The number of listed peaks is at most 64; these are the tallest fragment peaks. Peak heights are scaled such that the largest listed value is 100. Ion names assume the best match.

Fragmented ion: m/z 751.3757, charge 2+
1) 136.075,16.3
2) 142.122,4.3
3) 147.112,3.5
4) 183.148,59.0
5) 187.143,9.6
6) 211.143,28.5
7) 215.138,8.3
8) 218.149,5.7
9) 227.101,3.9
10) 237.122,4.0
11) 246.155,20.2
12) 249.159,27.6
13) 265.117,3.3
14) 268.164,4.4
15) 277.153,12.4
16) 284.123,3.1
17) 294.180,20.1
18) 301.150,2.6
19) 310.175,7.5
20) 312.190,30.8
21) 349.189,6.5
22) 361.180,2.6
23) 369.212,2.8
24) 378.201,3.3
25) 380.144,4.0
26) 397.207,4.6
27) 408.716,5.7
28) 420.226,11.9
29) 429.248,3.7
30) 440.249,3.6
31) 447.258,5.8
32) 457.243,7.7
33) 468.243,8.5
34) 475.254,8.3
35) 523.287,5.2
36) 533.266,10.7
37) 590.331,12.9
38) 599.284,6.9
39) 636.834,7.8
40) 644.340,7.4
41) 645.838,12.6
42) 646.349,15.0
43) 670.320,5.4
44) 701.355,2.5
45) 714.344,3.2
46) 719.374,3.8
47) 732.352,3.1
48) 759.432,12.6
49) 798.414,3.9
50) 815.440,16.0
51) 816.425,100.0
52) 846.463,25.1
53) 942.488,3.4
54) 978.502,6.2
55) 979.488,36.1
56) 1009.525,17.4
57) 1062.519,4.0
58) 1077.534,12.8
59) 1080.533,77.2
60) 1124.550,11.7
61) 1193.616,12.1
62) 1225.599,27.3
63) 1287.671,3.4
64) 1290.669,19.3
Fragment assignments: {"y2": 246.16, "y3": 361.18, "y5": 533.27, "y6": 646.35, "y7": 759.43, "y8": 846.46, "y9": 1009.53, "y10": 1124.55, "y11": 1225.60, "b2": 277.15, "b3": 378.20, "a2": 249.16, "int YTD": 380.14, "Y immonium": 136.08}
Possible peptides:
* LYTDYSLLTADAR	50%
* IYTDYSLLTADAR	50%

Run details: Digestion of the proteins employed trypsin. MS2 spectra: HCD, acquired on Orbitrap Fusion Lumos.